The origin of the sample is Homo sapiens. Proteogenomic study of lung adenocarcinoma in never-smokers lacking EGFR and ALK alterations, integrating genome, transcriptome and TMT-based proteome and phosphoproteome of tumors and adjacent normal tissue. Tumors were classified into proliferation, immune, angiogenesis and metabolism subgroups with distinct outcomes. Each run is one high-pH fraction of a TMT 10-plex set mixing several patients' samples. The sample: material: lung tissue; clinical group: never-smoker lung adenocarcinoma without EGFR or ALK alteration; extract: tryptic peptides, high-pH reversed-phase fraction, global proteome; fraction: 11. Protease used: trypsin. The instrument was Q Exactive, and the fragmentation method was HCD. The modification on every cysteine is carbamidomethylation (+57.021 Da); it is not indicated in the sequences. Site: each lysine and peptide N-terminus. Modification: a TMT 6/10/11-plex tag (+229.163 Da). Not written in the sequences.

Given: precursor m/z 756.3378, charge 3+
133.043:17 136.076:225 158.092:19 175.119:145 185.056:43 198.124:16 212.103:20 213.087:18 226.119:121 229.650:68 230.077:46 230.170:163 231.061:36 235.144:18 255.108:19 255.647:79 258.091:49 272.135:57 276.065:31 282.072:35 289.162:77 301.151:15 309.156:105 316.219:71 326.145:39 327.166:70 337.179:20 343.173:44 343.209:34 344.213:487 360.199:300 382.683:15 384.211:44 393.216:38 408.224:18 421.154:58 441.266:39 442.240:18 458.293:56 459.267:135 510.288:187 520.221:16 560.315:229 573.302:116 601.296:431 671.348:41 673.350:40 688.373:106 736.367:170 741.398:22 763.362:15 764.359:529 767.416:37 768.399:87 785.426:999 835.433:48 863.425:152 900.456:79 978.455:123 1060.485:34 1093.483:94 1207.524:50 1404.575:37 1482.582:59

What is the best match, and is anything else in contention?
NPCYVDDNCDPQTVANR, 0.99

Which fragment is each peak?
133.04 (imm C(cam)), 136.08 (imm Y), 158.09 (y1-NH3), 175.12 (y1), 198.12 (int(PQ-CO)), 213.09 (int(DP)), 226.12 (int(PQ)), 230.08 (int(DN)), 230.17 (cleaved tag), 231.06 (int(DD)), 258.09 (int(PC)), 272.14 (y2-NH3), 276.07 (int(CD)), 289.16 (y2), 309.16 (int(PQT-H2O)), 316.22 (a1), 327.17 (int(PQT)), 343.17 (y3-NH3), 344.21 (b1), 360.20 (y3), 384.21 (y7-H2O^2), 393.22 (y7^2), 421.15 (int(PCY)), 441.27 (b2), 442.24 (y4-NH3), 459.27 (y4), 520.22 (int(PCYV)), 560.32 (y5), 573.30 (a3), 601.30 (b3), 671.35 (y6-NH3), 688.37 (y6), 736.37 (a4), 764.36 (b4), 767.42 (y7-H2O), 768.40 (y7-NH3), 785.43 (y7), 835.43 (a5), 863.43 (b5), 900.46 (y8), 978.46 (b6), 1060.49 (y9), 1093.48 (b7), 1207.52 (b8), 1404.58 (y12), 1482.58 (b10)